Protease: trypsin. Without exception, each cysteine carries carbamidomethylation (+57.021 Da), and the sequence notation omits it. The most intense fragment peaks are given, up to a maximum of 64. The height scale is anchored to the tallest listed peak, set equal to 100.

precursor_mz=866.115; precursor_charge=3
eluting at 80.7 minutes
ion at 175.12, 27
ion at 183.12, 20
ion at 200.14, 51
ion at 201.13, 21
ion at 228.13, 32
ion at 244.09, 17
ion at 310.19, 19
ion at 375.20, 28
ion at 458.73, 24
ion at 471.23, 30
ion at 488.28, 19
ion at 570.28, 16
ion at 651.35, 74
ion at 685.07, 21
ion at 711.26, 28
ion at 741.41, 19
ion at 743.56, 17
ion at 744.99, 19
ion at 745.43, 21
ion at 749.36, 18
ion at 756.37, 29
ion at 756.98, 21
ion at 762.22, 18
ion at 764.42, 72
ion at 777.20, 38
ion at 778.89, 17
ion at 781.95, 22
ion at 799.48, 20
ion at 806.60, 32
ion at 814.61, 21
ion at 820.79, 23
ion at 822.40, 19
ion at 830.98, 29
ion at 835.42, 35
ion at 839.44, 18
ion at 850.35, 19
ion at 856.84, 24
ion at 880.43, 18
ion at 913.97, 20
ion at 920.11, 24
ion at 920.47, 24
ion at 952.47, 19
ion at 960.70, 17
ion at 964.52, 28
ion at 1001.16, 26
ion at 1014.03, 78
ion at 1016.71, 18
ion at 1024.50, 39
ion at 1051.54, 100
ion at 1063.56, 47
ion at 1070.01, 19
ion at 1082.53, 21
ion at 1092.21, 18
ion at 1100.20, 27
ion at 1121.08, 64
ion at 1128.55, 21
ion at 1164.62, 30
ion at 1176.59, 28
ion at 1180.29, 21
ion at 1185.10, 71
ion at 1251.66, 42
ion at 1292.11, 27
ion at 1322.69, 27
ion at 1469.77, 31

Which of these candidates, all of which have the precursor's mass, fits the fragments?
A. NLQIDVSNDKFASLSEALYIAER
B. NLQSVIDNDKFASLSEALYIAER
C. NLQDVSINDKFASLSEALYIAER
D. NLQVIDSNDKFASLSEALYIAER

Option: C; peptide: NLQDVSINDKFASLSEALYIAER. b and y ions that find a matching peak: 15 for A, 15 for B, 19 for C and 15 for D.

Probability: 99%
Ion assignments: 175.12 -> y1, 200.14 -> a2, 228.13 -> b2, 244.09 -> internal QD, 375.20 -> y3, 471.23 -> b4, 488.28 -> y4, 570.28 -> b5, 651.35 -> y5, 764.42 -> y6, 913.97 -> y16^2, 964.52 -> y8, 1014.03 -> y18^2, 1051.54 -> y9, 1063.56 -> y19^2, 1121.08 -> y20^2, 1164.62 -> y10, 1176.59 -> y21-NH3^2, 1185.10 -> y21^2, 1251.66 -> y11, 1322.69 -> y12, 1469.77 -> y13